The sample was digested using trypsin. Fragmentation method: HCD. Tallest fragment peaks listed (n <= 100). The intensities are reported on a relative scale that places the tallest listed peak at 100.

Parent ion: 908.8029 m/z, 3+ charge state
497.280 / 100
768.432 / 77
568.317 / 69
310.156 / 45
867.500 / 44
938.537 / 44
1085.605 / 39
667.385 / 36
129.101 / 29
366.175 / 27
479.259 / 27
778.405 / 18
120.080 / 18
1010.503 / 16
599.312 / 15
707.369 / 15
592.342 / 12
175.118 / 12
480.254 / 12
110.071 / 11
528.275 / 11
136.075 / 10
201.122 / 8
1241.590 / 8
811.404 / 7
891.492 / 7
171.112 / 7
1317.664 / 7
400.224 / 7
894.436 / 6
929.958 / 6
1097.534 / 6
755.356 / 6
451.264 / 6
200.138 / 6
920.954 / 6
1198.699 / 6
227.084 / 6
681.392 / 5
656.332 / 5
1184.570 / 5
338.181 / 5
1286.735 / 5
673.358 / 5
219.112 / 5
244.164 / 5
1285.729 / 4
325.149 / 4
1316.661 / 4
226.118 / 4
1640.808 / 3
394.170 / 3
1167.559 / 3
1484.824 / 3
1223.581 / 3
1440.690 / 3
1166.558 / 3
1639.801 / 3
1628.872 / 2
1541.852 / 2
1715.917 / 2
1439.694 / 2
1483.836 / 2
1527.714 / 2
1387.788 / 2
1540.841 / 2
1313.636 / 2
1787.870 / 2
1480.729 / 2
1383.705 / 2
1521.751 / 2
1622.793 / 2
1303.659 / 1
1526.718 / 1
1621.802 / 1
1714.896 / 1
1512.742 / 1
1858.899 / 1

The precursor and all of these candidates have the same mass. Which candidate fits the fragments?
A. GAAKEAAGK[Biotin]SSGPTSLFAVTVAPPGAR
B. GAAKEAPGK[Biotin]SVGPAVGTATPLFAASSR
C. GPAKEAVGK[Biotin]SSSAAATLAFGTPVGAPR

It is A, GAAKEAAGK[Biotin]SSGPTSLFAVTVAPPGAR.

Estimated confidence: 90%
Peak annotations: imm. F 120.08, internal-AV 171.11, y(1) 175.12, internal-AK 200.14, internal-SL 201.12, internal-FA 219.11, internal-PGA 226.12, y(4) 400.22, y(5)-17 480.25, y(5) 497.28, b(6) 528.28, y(6) 568.32, b(7) 599.31, b(8) 656.33, y(7) 667.39, b(15)-17^2 755.36, y(8) 768.43, b(16)-18^2 811.40, y(9) 867.50, y(10) 938.54, b(9) 1010.50, y(11) 1085.61, b(10) 1097.53, b(11)-18 1166.56, b(11)-18 iso1 1167.56, b(11) 1184.57, b(12)-18 1223.58, b(12) 1241.59, y(13) 1285.73, y(13) iso1 1286.74, b(14) 1439.69, b(14) iso1 1440.69, b(15) 1526.72, b(15) iso1 1527.71, y(16) 1540.84, y(16) iso1 1541.85, b(16)-18 1621.80, b(16)-18 iso1 1622.79, b(16) 1639.80, b(16) iso1 1640.81, y(18) 1714.90